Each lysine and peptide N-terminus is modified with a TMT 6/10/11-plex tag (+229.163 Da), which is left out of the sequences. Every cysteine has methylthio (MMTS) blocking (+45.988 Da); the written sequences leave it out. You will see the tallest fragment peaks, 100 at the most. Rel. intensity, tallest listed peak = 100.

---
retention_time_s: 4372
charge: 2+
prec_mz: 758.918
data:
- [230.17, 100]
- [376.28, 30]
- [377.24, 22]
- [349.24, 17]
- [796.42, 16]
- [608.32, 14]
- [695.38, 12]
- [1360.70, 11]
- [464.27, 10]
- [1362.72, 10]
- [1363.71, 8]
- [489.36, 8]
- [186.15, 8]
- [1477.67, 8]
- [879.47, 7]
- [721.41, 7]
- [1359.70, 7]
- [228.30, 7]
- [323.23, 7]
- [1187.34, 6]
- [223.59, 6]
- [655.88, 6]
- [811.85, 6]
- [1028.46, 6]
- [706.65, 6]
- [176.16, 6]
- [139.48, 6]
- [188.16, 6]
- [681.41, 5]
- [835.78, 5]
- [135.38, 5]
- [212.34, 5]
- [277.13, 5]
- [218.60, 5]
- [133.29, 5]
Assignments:
230.17	intact tag
349.24	a1
376.28	y1
377.24	b1
464.27	b2
489.36	y2
608.32	b4
695.38	y4
721.41	b5
796.42	y5
879.47	b7
1028.46	b8
Candidates: {"FSSGITGCIK": 0.99}
PTMs: only the fixed ones
Calculated mass: 1515.8195 Da
Intensity explained: 63%
Bond coverage: 8 of 9
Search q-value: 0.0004
Taxon: Oryctolagus cuniculus
Residues the ladder does not order: S3-G4

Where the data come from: Species: Oryctolagus cuniculus. The enzyme used for digestion was trypsin. Spectra from Q Exactive, fragmentation method HCD.